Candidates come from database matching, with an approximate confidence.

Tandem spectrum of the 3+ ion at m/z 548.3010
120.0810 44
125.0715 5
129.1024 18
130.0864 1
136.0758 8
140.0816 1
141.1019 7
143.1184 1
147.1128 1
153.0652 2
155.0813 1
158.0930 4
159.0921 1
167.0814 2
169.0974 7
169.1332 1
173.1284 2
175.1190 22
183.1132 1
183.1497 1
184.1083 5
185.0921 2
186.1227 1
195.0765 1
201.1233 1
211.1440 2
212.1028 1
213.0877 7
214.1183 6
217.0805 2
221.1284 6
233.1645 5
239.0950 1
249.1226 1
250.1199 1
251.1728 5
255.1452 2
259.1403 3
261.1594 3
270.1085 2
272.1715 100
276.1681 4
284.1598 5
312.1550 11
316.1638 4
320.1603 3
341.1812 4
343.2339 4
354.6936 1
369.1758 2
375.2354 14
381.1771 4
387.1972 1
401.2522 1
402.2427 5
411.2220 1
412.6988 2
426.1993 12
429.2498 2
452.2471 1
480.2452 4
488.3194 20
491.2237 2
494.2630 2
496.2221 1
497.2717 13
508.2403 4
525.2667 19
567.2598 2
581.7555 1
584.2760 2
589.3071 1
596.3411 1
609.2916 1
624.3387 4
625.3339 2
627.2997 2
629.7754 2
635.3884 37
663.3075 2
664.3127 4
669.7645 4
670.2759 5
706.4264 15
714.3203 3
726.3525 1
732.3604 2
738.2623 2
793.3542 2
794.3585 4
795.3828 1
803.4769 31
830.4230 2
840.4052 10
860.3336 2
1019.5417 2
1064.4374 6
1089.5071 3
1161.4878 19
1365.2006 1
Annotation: immonium F = 120.0810 | y5 = 635.3884 | y7 = 803.4769 | y1 = 175.1190 | y4 = 488.3194 | b5 = 525.2667 | a1 = 129.1024 | y6 = 706.4264 | y3 = 375.2354 | a5 = 497.2717 | b4 = 426.1993 | internal-PDV = 312.1550 | b8 = 840.4052 | internal-PA = 169.0974 | internal-PD = 213.0877 | internal-PA-CO = 141.1019 | b2 = 214.1183 | internal-FL-CO = 233.1645 | y7++ = 402.2427 | y2 = 276.1681 | b6 = 624.3387 | internal-PAF = 316.1638 | y1-NH3 = 158.0930 | internal-FL = 261.1594 | y2-NH3 = 259.1403 | internal-TD = 217.0805 | internal-PD-CO = 185.0921 | internal-GPD = 270.1085 | internal-PAFL = 429.2498 | internal-GPDV = 369.1758 | internal-VT-CO = 173.1284 | internal-PDVVTD = 627.2997 | a2 = 186.1227 | a6 = 596.3411 | internal-VT-H2O = 183.1132 | internal-PDVV = 411.2220 | internal-GP = 155.0813 | internal-VT = 201.1233
Peptide candidates: {"[+57.0215]-VGPDVVTDPAFLVTR": "fair"}
Measured neutral mass: 1641.881 Da

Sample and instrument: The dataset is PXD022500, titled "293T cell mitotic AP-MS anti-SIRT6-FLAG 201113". Organism(s): Homo sapiens. Sample details: strain: HEK293T; material: cells; treatment: paclitaxel (mitotic arrest); time: mitosis; medium: DMEM with 10% fetal bovine serum; extract: anti-FLAG immunoprecipitation, in-gel digest. Digestion of the proteins employed trypsin. Mass spectrometer Q Exactive HF, fragmentation HCD.